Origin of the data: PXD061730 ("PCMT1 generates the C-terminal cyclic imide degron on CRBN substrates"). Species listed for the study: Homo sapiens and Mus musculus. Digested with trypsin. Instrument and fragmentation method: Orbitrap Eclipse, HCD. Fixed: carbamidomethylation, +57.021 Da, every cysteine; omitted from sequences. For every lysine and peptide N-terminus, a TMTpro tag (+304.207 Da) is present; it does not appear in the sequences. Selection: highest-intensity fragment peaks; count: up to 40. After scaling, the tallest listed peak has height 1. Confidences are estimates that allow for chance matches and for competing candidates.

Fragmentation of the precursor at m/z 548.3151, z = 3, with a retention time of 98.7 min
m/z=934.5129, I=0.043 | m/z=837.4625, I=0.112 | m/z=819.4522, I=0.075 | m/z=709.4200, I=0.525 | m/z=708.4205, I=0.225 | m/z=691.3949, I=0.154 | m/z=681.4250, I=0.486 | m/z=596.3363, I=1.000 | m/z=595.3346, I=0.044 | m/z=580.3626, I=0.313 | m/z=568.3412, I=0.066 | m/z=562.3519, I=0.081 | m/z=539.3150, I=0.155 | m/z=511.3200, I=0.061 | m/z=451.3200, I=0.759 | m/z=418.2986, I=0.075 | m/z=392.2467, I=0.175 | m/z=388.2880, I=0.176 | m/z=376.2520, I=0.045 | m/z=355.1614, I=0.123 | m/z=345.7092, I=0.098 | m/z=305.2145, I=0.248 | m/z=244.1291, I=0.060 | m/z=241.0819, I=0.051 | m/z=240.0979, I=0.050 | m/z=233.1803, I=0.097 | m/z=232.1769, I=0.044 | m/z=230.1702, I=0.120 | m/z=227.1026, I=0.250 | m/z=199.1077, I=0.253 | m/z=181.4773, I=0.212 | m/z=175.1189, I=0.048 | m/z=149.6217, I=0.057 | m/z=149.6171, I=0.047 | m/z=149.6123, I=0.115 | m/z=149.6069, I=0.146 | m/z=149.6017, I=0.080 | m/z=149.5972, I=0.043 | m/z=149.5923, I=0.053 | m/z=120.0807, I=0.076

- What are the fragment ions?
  {"b3": 596.3363, "y1": 451.3200, "b4": 709.4200, "a4": 681.4250, "y2": 580.3626, "int PE-CO": 199.1077, "int PE": 227.1026, "cleaved tag": 305.2145, "y3": 708.4205, "b1": 392.2467, "b2": 539.3150, "y3-NH3": 691.3949, "int PEQ": 355.1614, "y4": 837.4625, "y3-H2O²⁺": 345.7092, "y2-H2O": 562.3519, "F immonium": 120.0807, "y4-H2O": 819.4522, "a3": 568.3412, "a2": 511.3200, "y5": 934.5129}

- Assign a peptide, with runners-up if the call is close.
  SFGLPEQEK (0.99)